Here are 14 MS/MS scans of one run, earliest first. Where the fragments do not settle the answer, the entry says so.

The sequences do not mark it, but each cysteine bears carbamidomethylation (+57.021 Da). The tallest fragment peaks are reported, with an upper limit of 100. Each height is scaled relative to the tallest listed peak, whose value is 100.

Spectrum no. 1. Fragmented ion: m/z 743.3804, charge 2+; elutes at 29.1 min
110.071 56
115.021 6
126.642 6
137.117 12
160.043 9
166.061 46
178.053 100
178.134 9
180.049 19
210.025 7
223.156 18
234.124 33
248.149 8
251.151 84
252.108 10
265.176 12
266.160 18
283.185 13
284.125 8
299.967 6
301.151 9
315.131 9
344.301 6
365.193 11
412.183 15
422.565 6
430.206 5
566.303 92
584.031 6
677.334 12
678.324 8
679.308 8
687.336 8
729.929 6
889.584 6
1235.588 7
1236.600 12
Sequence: IHNAENIQPGEQK[Label:13C(6)15N(2)] - strong, 90%
Mods: a heavy SILAC label on K13; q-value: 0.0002
Assignments:
  566.303 y5
  251.151 b2
  110.071 imm(H)
  266.160 y2-NH3
  223.156 a2
  412.183 internal QPGE
  283.185 y2
  677.334 y6-NH3
  137.117 y1-H2O
  265.176 y2-H2O
  365.193 b3
  252.108 internal HN
  315.131 internal NAE
  679.308 b6
  284.125 internal PGE
  678.324 y12-NH3++

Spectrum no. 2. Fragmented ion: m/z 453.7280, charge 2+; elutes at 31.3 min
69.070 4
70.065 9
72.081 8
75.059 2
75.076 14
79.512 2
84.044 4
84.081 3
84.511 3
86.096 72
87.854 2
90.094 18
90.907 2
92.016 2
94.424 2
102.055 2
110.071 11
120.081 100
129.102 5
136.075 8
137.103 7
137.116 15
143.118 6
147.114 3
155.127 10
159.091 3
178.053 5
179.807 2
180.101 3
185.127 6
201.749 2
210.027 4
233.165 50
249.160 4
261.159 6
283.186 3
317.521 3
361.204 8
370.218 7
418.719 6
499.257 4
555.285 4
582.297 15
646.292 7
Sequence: FIM[Oxidation]ESGAK[Label:13C(6)15N(2)] - moderate, 70%
Assignments:
  120.081 imm(F)
  86.096 imm(L/I)
  233.165 a2
  137.116 y1-H2O
  582.297 y6-CH4SO
  155.127 y1
  370.218 y4
  646.292 y6
  261.159 b2
  84.044 imm(E-H2O)
  499.257 y5
  283.186 y3
  102.055 imm(E)

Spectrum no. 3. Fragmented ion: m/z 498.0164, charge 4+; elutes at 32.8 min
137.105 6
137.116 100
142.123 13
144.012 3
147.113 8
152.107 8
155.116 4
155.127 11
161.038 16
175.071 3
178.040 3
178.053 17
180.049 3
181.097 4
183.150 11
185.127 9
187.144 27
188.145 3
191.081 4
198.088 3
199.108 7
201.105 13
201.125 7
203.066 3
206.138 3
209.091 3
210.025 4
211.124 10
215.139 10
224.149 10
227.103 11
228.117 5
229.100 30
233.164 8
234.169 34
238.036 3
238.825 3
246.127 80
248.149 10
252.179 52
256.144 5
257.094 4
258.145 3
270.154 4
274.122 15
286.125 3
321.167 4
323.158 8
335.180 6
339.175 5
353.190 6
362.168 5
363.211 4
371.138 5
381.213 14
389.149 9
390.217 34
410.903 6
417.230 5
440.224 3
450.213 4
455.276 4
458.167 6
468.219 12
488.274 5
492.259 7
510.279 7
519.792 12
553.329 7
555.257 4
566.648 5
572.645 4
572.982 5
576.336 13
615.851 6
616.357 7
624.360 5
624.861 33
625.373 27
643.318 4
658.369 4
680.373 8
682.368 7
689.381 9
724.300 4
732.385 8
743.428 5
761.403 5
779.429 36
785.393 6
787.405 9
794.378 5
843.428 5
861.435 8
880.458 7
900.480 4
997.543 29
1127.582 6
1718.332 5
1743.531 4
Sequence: CIDSK[Label:13C(6)15N(2)]EPIER[Label:13C(6)15N(4)]PEEK[Label:13C(6)15N(2)]PK[Label:13C(6)15N(2)] - very strong, 99%
Mods: a heavy SILAC label on K5, a heavy SILAC label on R10, a heavy SILAC label on K14 and a heavy SILAC label on K16; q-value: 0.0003
Assignments:
  137.116 y1-H2O
  246.127 a2
  252.179 y2
  234.169 y2-H2O
  624.861 y10++
  274.122 b2
  576.336 y9++
  468.219 internal DSK[Label:13C(6)15N(2)]E
  519.792 y8++
  155.127 y1
  689.381 y11++
  389.149 b3
  680.373 y11-H2O++
  616.357 y10-H2O++ 13C
  335.180 internal SK[Label:13C(6)15N(2)]E-H2O
  353.190 internal SK[Label:13C(6)15N(2)]E
  615.851 y10-H2O++
  458.167 b4-H2O
  339.175 internal DSK[Label:13C(6)15N(2)]
  572.982 y14+++ 13C
  743.428 y6
  371.138 b3-H2O
  362.168 b6-H2O++
  363.211 y6-H2O++
  724.300 b6-NH3
  455.276 y7++
  572.645 y14+++
  321.167 internal DSK[Label:13C(6)15N(2)]-H2O

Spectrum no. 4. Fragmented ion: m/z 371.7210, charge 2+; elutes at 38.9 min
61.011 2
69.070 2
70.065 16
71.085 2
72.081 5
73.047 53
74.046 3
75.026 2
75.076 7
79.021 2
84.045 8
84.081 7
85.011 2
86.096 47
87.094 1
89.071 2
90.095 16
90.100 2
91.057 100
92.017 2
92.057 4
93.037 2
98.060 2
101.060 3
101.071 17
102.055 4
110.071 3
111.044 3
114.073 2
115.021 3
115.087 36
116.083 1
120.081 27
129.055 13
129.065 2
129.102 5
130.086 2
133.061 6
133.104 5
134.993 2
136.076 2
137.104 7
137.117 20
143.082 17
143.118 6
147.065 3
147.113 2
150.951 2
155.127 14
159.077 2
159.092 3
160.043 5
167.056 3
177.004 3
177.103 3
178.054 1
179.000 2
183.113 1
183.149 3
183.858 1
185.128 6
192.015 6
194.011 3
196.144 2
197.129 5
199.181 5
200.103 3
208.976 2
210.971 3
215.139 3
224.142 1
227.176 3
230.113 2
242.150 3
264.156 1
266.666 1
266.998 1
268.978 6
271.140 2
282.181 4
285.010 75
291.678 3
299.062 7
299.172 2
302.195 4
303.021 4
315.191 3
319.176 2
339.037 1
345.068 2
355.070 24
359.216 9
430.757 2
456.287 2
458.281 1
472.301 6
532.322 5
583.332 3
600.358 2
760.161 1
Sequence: AAQLGFK[Label:13C(6)15N(2)] - moderate, 70%
Assignments:
  86.096 imm(L/I)
  115.087 a2
  120.081 imm(F)
  137.117 y1-H2O
  101.071 imm(Q)
  143.082 b2
  155.127 y1
  359.216 y3
  84.045 imm(Q-NH3)
  472.301 y4
  302.195 y2
  583.332 y5-NH3
  271.140 b3
  600.358 y5
  299.172 internal QLG

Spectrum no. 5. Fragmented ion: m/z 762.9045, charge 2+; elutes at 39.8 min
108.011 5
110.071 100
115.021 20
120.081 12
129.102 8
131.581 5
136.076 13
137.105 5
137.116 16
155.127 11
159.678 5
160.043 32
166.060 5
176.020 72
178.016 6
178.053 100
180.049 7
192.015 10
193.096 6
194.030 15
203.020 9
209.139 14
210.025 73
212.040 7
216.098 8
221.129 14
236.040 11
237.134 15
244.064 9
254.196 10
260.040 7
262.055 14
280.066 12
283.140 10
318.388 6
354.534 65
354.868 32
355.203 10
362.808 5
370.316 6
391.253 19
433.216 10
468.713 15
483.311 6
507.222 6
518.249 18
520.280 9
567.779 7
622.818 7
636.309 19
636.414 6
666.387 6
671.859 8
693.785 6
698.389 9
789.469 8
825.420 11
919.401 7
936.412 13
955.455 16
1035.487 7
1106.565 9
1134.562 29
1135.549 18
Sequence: ER[Label:13C(6)15N(4)]HPGSFDVVHVK[Label:13C(6)15N(2)] - very strong, 99%
Mods: a heavy SILAC label on R2 and a heavy SILAC label on K13; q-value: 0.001
Assignments:
  110.071 imm(H)
  1134.562 b10
  391.253 y3
  636.309 b11++
  518.249 b9++
  137.116 y1-H2O
  468.713 b8++
  936.412 b8
  120.081 imm(F)
  155.127 y1
  254.196 y2
  433.216 b3
  1106.565 a10
  698.389 y12++
  567.779 b10++
  1035.487 b9
  919.401 b8-NH3

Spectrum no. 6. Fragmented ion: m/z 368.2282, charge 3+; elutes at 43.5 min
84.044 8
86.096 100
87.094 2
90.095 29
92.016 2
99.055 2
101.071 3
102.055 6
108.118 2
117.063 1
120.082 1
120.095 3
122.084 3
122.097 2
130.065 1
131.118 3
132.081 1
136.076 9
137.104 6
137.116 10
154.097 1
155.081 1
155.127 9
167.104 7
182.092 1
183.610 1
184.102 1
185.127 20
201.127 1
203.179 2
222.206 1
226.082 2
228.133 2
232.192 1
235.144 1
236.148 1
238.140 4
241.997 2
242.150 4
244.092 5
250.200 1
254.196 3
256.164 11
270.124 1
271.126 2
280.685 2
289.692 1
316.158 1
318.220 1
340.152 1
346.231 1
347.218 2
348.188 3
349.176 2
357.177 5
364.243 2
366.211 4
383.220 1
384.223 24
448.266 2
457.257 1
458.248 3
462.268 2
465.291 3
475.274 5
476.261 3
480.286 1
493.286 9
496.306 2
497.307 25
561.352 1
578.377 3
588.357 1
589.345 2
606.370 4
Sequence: K[Label:13C(6)15N(2)]LNEILQAR[Label:13C(6)15N(4)] - very strong, 99%
Mods: a heavy SILAC label on K1 and a heavy SILAC label on R9; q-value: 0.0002
Assignments:
  86.096 imm(L/I)
  497.307 y4
  384.223 y3
  185.127 y1
  256.164 y2
  493.286 b4
  84.044 imm(E-H2O)
  102.055 imm(E)
  357.177 internal LNE
  475.274 b4-H2O
  244.092 internal NE
  242.150 internal LQ
  606.370 b5
  366.211 y3-H2O
  238.140 b4-H2O++
  465.291 a4
  476.261 b4-NH3
  101.071 imm(Q)
  578.377 a5
  364.243 b3
  226.082 internal NE-H2O
  228.133 internal LN
  347.218 b3-NH3
  589.345 b5-NH3
  346.231 b3-H2O
  232.192 b2-H2O
  250.200 b2
  222.206 a2
  480.286 y4-NH3
  588.357 b5-H2O
  184.102 y3-NH3++

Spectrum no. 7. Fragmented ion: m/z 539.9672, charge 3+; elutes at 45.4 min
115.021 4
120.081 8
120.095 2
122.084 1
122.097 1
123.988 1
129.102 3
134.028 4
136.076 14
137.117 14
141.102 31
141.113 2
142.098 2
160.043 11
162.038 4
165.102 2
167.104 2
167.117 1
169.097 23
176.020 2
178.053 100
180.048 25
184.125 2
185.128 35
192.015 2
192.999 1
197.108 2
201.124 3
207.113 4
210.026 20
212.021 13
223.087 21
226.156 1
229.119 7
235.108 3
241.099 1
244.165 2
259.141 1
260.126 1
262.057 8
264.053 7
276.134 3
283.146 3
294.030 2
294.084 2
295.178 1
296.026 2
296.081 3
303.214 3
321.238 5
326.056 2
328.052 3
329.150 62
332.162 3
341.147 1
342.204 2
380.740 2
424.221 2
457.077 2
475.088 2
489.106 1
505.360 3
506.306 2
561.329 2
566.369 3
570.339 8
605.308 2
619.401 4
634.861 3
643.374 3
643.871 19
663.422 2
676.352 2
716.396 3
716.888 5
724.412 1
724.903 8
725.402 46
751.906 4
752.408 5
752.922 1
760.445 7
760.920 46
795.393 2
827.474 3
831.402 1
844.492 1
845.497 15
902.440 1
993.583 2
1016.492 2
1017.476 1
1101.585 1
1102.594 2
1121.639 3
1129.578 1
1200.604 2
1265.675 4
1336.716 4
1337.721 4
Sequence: PAYFQR[Label:13C(6)15N(4)]PENALK[Label:13C(6)15N(2)]R[Label:13C(6)15N(4)] - very strong, 99%
Mods: a heavy SILAC label on R6, a heavy SILAC label on K12 and a heavy SILAC label on R13; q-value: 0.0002
Assignments:
  760.920 y12++
  725.402 y11++
  185.128 y1
  141.102 a2
  169.097 b2
  643.871 y10++
  845.497 y7
  136.076 imm(Y)
  120.081 imm(F)
  570.339 y9++
  321.238 y2
  752.408 y12-NH3++
  716.888 y11-NH3++
  619.401 y5
  634.861 y10-H2O++
  505.360 y4
  716.396 y11-H2O++
  332.162 b3
  605.308 internal YFQR[Label:13C(6)15N(4)]
  561.329 y9-H2O++
  506.306 y8++
  341.147 internal PEN
  167.117 y1-H2O

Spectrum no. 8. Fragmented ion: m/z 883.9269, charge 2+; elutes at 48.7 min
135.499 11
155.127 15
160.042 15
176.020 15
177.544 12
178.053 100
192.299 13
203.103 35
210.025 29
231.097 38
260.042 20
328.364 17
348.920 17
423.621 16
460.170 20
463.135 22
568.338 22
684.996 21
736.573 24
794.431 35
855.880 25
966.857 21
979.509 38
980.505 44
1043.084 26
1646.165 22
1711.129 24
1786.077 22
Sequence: TESNQEVANPEHYIK[Label:13C(6)15N(2)] - strong, 85%
Mods: a heavy SILAC label on K15; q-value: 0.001
Assignments:
  980.505 y8 13C
  979.509 y8
  231.097 b2
  203.103 a2
  794.431 y6
  568.338 y4
  155.127 y1

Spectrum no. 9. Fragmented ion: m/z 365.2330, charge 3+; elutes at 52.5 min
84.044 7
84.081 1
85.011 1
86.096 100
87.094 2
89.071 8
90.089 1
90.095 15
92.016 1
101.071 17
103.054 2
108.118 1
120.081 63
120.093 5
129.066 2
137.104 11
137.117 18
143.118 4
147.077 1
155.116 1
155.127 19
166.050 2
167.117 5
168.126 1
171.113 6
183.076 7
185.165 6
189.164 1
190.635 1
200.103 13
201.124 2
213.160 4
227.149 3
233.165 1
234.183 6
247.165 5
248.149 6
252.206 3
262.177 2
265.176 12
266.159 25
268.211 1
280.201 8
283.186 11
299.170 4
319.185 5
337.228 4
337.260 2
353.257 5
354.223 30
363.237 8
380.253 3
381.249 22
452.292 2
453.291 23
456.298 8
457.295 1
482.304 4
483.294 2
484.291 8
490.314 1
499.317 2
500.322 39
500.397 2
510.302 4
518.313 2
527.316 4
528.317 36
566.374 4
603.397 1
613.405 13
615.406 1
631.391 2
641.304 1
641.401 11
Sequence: R[Label:13C(6)15N(4)]LTFLVAQK[Label:13C(6)15N(2)] - very strong, 99%
Mods: a heavy SILAC label on R1 and a heavy SILAC label on K9; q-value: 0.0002
Assignments:
  86.096 imm(L/I)
  120.081 imm(F)
  500.322 a4
  528.317 b4
  354.223 y3
  266.159 y2-NH3
  453.291 y4
  381.249 b3
  155.127 y1
  137.117 y1-H2O
  101.071 imm(Q)
  200.103 internal AQ
  613.405 a5
  265.176 y2-H2O
  641.401 b5
  283.186 y2
  280.201 b2
  363.237 b3-H2O
  84.044 imm(Q-NH3)
  171.113 internal VA
  185.165 internal LV-CO
  353.257 a3
  143.118 internal VA-CO
  213.160 internal LV
  566.374 y5
  299.170 internal VAQ
  510.302 b4-H2O
  252.206 a2
  227.149 y4++

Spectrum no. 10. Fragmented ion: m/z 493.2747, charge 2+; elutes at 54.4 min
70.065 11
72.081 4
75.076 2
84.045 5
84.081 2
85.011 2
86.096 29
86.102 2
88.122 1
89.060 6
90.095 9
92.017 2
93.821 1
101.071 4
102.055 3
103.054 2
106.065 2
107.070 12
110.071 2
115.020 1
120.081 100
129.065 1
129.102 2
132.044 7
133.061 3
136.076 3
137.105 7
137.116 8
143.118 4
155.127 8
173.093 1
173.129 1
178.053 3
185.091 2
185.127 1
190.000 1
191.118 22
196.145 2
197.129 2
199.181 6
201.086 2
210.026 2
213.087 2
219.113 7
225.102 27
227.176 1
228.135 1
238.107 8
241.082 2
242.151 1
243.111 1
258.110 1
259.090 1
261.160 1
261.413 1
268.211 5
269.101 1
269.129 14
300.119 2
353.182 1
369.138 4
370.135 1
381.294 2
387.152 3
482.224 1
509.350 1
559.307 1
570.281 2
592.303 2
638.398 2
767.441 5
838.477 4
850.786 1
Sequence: FAEEQLLK[Label:13C(6)15N(2)] - strong, 95%
Mods: a heavy SILAC label on K8; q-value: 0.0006
Assignments:
  120.081 imm(F)
  86.096 imm(L/I)
  191.118 a2
  155.127 y1
  137.116 y1-H2O
  219.113 b2
  199.181 internal LL-CO
  268.211 y2
  84.045 imm(E-H2O)
  767.441 y6
  369.138 internal EEQ-H2O
  101.071 imm(Q)
  838.477 y7
  387.152 internal EEQ
  102.055 imm(E)
  638.398 y5
  201.086 internal AE
  381.294 y3
  242.151 internal QL
  227.176 internal LL
  258.110 internal EQ
  173.093 internal AE-CO
  509.350 y4

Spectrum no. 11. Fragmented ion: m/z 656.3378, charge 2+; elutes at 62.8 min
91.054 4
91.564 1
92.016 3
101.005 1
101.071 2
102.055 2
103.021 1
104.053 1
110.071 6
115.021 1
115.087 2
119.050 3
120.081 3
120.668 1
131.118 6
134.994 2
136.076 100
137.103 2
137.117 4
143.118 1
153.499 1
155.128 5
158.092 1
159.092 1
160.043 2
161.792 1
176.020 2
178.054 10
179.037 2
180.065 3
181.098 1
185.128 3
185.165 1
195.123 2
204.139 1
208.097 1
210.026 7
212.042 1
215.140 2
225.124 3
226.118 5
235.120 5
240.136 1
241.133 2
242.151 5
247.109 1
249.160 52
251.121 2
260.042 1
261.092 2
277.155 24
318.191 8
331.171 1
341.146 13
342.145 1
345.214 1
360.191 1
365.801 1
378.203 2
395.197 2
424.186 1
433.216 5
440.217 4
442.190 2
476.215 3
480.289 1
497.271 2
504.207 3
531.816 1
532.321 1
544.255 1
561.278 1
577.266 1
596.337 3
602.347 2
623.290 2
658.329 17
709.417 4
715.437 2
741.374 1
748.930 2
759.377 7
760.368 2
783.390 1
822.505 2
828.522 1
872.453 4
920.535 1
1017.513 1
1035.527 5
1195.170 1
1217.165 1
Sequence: YLYLTPQDYK[Label:13C(6)15N(2)] - very strong, 99%
Mods: a heavy SILAC label on K10; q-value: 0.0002
Assignments:
  136.076 imm(Y)
  249.160 a2
  277.155 b2
  658.329 y5
  341.146 internal PQD
  318.191 y2
  759.377 y6
  226.118 internal PQ
  1035.527 y8
  433.216 y3
  155.128 y1
  440.217 b3
  137.117 y1-H2O
  872.453 y7
  504.207 internal PQDY
  101.071 imm(Q)
  378.203 internal YLT
  215.140 internal LT
  442.190 internal TPQD
  741.374 y6-H2O
  544.255 y4-NH3
  561.278 y4
  1017.513 y8-H2O
  360.191 internal YLT-H2O

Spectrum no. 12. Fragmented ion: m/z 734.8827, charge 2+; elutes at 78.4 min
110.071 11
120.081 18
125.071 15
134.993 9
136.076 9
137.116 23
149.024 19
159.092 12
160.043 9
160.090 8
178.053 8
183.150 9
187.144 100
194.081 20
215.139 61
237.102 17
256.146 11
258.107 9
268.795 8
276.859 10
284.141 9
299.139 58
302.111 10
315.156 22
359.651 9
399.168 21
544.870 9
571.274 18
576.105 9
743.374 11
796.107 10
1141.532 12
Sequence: TIIPWDVDTICK[Label:13C(6)15N(2)] - moderate, 70%
Assignments:
  187.144 a2
  215.139 b2
  137.116 y1-H2O
  315.156 y2
  399.168 internal PWD
  571.274 y9++
  1141.532 y9
  159.092 imm(W)
  743.374 y6
  256.146 internal PW-CO
  302.111 internal WD
  284.141 internal PW

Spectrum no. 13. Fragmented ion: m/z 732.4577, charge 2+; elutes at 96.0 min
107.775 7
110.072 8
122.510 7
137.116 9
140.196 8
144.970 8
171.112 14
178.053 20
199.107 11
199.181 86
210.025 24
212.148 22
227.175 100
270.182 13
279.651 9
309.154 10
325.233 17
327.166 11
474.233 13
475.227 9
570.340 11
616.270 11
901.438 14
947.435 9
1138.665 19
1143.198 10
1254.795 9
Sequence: ILVPTQFVGAIIGK[Label:13C(6)15N(2)] - weak, 40%; or LLVPTQFVGAIIGK[Label:13C(6)15N(2)] - weak, 40%
The sequence fits with Ile and with Leu.
Assignments (first sequence):
  227.175 b2
  199.181 a2
  212.148 y2
  1138.665 y11
  325.233 y3
  171.112 internal IG
  474.233 internal PTQF
  327.166 internal PTQ
  199.107 internal PT
  309.154 internal PTQ-H2O
  137.116 y1-H2O

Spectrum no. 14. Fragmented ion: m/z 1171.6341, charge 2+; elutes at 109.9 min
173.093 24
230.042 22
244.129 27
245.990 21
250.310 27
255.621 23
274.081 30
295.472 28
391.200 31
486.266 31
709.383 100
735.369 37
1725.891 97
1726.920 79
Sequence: TAAFLLPILSQIYSDGPGEALR[Label:13C(6)15N(4)] - weak, 60%
Assignments:
  709.383 y7
  1725.891 y16
  391.200 b4
  486.266 b5-H2O
  244.129 b3
  173.093 b2

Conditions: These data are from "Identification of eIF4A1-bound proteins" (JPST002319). The biological material was derived from Homo sapiens. Sample details: strain: HEK293; material: cells; extract: streptavidin pulldown; silac mix: light naive cells vs heavy SBP-tagged eIF4A1-expressing cells. Proteins were subjected to digestion with trypsin. The instrument was Q Exactive.